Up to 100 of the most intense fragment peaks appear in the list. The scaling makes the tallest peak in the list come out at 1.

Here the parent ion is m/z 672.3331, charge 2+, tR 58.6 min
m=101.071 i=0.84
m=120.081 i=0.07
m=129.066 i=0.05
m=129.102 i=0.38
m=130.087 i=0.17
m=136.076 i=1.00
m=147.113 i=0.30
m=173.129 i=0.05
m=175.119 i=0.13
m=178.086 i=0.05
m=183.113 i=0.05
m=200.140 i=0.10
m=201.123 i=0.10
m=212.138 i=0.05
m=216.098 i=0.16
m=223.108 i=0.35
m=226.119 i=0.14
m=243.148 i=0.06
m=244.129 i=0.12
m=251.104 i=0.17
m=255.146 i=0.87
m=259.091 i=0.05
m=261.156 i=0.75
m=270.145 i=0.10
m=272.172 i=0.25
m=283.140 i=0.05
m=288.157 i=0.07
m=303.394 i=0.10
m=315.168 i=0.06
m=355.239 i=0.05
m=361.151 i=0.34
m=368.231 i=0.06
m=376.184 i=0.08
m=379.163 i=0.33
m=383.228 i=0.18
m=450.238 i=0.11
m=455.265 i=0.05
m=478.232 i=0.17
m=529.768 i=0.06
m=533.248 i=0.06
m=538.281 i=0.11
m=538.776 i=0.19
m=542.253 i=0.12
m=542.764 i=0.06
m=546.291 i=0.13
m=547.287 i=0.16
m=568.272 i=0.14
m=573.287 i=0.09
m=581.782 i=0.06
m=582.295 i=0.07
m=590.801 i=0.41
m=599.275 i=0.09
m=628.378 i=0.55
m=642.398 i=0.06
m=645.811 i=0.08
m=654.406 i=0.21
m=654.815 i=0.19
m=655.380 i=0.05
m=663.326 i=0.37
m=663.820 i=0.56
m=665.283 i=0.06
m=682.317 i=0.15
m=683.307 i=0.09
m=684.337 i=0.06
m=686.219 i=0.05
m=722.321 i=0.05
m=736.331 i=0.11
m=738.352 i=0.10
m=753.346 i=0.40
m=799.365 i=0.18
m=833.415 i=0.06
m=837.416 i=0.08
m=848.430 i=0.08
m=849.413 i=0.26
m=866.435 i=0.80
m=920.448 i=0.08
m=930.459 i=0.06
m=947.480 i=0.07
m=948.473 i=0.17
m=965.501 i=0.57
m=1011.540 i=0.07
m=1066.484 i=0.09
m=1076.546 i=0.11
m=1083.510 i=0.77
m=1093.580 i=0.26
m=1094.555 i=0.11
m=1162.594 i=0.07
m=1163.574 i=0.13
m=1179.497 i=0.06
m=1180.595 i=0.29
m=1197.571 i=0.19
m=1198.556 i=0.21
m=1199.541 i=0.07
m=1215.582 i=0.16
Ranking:
- YSQVLANGLDNK plus a sodium ion in place of a proton (+21.982 Da), site not determined	0.90
Source protein: Small ribosomal subunit protein uS13 (RPS18, P62269); Location: 95-106
Fragment assignments:
| m/z | ion |
|---|---|
| 101.07 | imm Q |
| 129.10 | y1-H2O |
| 130.09 | y1-NH3 |
| 136.08 | imm Y |
| 147.11 | y1 |
| 216.10 | int SQ |
| 223.11 | a2 |
| 243.15 | y2-H2O |
| 244.13 | y2-NH3 |
| 251.10 | b2 |
| 261.16 | y2 |
| 315.17 | int SQV |
| 361.15 | b3-H2O |
| 379.16 | b3 |
| 450.24 | a4 |
| 478.23 | b4 |
| 538.28 | y10-H2O++ |
| 538.78 | y10-NH3++ |
| 547.29 | y10++ |
| 568.27 | y5 |
| 582.30 | y11-NH3++ |
| 590.80 | y11++ |
| 663.33 | precursor-H2O++ |
| 663.82 | precursor-NH3++ |
| 665.28 | y6-NH3 |
| 682.32 | y6 |
| 736.33 | y7-NH3 |
| 753.35 | y7 |
| 833.42 | b8 |
| 848.43 | y8-H2O |
| 849.41 | y8-NH3 |
| 866.44 | y8 |
| 948.47 | y9-NH3 |
| 965.50 | y9 |
| 1066.48 | b10-NH3 |
| 1076.55 | y10-NH3 |
| 1083.51 | b10 |
| 1093.58 | y10 |
| 1162.59 | y11-H2O |
| 1163.57 | y11-NH3 |
| 1180.60 | y11 |

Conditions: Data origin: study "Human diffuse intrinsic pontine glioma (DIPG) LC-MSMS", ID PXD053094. The material is from Homo sapiens. Sample details: material: anti-Flag immunoprecipitate from whole-cell lysate; extract: Flag affinity pull-down, SDS-PAGE gel bands. Digest: trypsin. Mass spectrometer Q Exactive HF, fragmentation HCD.